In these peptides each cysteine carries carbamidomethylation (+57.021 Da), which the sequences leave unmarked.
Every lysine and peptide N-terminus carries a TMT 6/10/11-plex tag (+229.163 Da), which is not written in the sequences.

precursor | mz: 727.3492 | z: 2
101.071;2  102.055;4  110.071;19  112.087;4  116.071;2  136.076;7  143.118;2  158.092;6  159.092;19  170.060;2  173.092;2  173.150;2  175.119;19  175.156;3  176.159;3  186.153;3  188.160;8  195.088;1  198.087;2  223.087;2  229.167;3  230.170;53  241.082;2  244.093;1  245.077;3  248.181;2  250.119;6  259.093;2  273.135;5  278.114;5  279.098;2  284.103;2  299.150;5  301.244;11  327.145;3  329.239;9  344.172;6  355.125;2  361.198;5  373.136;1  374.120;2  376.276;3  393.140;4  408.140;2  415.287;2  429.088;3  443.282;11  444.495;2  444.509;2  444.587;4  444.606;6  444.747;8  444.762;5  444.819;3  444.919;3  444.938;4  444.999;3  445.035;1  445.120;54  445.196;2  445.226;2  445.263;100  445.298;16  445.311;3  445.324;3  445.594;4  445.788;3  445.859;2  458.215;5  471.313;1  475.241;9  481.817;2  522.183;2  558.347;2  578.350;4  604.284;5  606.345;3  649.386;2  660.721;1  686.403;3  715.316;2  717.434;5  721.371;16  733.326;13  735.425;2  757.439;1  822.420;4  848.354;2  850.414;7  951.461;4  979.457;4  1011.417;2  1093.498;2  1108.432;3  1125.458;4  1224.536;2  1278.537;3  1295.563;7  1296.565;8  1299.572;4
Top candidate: VNYDEENWR (99%)
PTMs: only the fixed ones
Formula: C61[13C]4H93N16[15N]O21
Precursor error: +0.1 ppm
Intensity explained: 41%
Cleavages seen: 8 of 8
Protein match: Aminopeptidase N (ANPEP, P15144)
Residues whose order the peaks leave open: none
Fragment matches:
m/z 230.170: whole tag
m/z 159.092: imm W
m/z 175.119: y1
m/z 721.371: b4
m/z 733.326: y5
m/z 443.282: b2
m/z 301.244: a1
m/z 329.239: b1
m/z 475.241: y3
m/z 136.076: imm Y
m/z 850.414: b5
m/z 158.092: y1-NH3
m/z 344.172: y2-NH3
m/z 361.198: y2
m/z 458.215: y3-NH3
m/z 604.284: y4
m/z 393.140: internal-NYD
m/z 951.461: a6
m/z 1125.458: y8
m/z 979.457: b6
m/z 112.087: imm R-NH3
m/z 822.420: a5
m/z 578.350: a3
m/z 102.055: imm E
m/z 606.345: b3
m/z 1108.432: y8-NH3
m/z 374.120: internal-DEE
m/z 415.287: a2
m/z 522.183: internal-NYDE
m/z 1011.417: y7
m/z 355.125: internal-EEN-H2O
m/z 1093.498: b7
m/z 848.354: y6
m/z 408.140: internal-YDE
m/z 715.316: y5-H2O
m/z 373.136: internal-EEN

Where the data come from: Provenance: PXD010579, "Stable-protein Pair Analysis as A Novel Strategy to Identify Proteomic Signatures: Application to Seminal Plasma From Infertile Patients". The sample material stems from Homo sapiens. The sample: material: seminal plasma. The proteins were cleaved with trypsin. Tandem mass spectra were obtained on LTQ Orbitrap Velos by means of HCD fragmentation.